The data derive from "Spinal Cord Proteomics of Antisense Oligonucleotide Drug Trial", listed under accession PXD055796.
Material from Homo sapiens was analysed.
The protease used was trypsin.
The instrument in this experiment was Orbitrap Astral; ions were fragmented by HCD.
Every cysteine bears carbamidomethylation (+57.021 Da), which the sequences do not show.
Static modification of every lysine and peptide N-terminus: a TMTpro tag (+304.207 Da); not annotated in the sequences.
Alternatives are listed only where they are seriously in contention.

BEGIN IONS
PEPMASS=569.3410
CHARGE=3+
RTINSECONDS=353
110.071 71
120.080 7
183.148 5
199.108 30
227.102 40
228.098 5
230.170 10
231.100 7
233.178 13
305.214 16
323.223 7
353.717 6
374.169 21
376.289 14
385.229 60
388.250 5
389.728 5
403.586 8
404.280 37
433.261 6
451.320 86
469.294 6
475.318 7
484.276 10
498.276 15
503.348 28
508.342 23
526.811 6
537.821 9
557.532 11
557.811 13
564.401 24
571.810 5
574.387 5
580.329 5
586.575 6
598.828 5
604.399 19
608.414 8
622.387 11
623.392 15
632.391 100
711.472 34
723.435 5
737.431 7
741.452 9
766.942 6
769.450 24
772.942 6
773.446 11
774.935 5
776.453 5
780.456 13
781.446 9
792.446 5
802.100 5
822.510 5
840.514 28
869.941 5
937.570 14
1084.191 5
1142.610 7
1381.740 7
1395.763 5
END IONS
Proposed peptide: VVEHPEFLK [near certain]
Modifications: only the fixed ones
Molecular formula: C68[13C]14H130N14[15N]4O20
Precursor error: -2.8 ppm
Intensity explained: 70%
Cleavages seen: 8 of 8
Residues whose order the peaks leave open: none
Peak annotations:
- imm H, 110.071
- imm F, 120.080
- internal-PE-CO, 199.108
- internal-PE, 227.102
- cleaved tag, 305.214
- internal-PEF, 374.169
- a(1), 376.289
- b(4)^2, 385.229
- b(1), 404.280
- y(1), 451.320
- y(5)^2, 469.294
- b(6)^2, 498.276
- b(2), 503.348
- y(6)^2, 537.821
- y(2), 564.401
- b(7)^2, 571.810
- a(3), 604.399
- b(3), 632.391
- y(3), 711.472
- a(4), 741.452
- b(4), 769.450
- y(4)-H2O, 822.510
- y(4), 840.514
- y(5), 937.570
- b(7), 1142.610